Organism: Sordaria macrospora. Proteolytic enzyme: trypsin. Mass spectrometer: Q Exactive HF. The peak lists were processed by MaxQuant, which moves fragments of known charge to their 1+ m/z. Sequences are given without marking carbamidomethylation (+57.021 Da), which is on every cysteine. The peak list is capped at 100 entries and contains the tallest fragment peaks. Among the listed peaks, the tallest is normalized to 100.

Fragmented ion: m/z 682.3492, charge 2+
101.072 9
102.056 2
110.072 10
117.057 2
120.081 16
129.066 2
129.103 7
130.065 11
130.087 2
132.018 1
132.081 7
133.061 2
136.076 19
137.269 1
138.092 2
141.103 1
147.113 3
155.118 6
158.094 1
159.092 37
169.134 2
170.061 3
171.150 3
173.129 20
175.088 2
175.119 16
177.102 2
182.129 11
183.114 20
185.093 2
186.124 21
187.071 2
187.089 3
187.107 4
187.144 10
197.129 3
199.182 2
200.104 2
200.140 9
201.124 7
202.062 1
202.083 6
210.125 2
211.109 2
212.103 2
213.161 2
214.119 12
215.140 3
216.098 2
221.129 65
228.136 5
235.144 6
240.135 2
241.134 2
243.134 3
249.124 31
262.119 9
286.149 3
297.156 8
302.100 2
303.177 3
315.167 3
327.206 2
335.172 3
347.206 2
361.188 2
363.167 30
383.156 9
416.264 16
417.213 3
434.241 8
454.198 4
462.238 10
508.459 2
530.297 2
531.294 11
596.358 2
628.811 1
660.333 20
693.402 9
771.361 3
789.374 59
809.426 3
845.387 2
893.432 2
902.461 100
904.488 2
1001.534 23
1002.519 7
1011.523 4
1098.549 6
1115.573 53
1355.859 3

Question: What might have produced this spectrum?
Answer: TFNVIEEDLQR (confidence 99%)

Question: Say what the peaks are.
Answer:
* 101.072 = immonium Q
* 102.056 = immonium E
* 120.081 = immonium F
* 158.094 = y1-NH3
* 175.119 = y1
* 186.124 = internal-NV-CO
* 213.161 = internal-VI
* 214.119 = internal-NV
* 215.140 = internal-IE-CO
* 221.129 = a2
* 243.134 = internal-IE
* 249.124 = b2
* 262.119 = internal-FN
* 286.149 = y2-NH3
* 303.177 = y2
* 327.206 = internal-NVI
* 335.172 = a3
* 361.188 = internal-FNV
* 363.167 = b3
* 416.264 = y3
* 434.241 = a4
* 462.238 = b4
* 531.294 = y4
* 660.333 = y5
* 771.361 = y6-H2O
* 789.374 = y6
* 902.461 = y7
* 1001.534 = y8
* 1098.549 = y9-NH3
* 1115.573 = y9

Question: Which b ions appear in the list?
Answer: b2, b3 and b4.